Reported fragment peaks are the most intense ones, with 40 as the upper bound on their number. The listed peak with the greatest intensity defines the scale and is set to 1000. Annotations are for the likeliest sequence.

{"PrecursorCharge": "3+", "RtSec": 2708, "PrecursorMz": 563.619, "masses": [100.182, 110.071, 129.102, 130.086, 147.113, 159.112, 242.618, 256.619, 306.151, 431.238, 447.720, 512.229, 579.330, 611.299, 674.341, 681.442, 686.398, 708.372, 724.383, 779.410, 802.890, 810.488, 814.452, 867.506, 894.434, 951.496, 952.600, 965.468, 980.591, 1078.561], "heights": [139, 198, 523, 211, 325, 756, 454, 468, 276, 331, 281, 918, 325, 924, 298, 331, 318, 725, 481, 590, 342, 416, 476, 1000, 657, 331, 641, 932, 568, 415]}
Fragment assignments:
- 147.113: y1 +K
- 579.330: y4 +EFR
- 708.372: y5 +E
- 779.410: y6 +A
- 894.434: y7 +D
- 447.720: y7^2+
- 965.468: y8 +A
- 1078.561: y9 +L
- 512.229: b4
- 256.619: b4^2+
- 611.299: b5 +V
- 306.151: b5^2+
- 724.383: b6 +L
- 129.102: y1-H2O
- 130.086: y1-NH3
- 110.071: imm. H
Likeliest peptide: HM(+15.99)NIVLADAEEFRK (0.99)
Modifications: oxidation on M2
Theoretical neutral mass: 1687.8352 Da
Matched intensity: 56%
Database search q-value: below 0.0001
From protein: Sm protein B (TGME49_300280, A0A125YHJ7)
Measured neutral mass: 1687.835 Da

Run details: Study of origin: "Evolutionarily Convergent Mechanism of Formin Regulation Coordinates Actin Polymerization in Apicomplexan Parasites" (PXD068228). Sample species: Toxoplasma gondii ME49. The sample: strain: ME49; extract: in-gel tryptic digest. The proteins underwent trypsin digestion. Recorded on Orbitrap Eclipse.